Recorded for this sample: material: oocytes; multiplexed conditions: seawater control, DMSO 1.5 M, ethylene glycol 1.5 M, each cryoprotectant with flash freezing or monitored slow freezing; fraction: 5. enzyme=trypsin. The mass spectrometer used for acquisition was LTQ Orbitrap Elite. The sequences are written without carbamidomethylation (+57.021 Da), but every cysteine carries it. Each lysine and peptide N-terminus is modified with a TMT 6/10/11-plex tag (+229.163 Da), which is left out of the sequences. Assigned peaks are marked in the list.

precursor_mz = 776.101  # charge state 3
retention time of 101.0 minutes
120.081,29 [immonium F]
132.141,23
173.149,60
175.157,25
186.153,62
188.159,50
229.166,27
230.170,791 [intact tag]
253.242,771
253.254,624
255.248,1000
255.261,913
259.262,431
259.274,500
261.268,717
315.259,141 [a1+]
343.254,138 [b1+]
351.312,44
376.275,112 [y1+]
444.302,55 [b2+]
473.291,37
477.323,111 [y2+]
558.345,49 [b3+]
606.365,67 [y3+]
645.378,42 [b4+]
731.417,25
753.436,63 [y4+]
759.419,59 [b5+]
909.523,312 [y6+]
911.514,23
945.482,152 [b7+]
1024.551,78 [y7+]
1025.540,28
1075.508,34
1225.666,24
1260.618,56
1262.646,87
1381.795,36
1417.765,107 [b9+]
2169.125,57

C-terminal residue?
K (lysine).

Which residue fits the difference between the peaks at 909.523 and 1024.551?
A difference of 115.028 is observed; it matches asparagine (N) with deamidation, residue mass 115.027.

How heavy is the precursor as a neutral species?
2325.281 Da, found by subtracting 1.00728 from the m/z and multiplying the difference by 3.

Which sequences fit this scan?
LTNSNADKN(deam)GVFETK (prob. 0.99)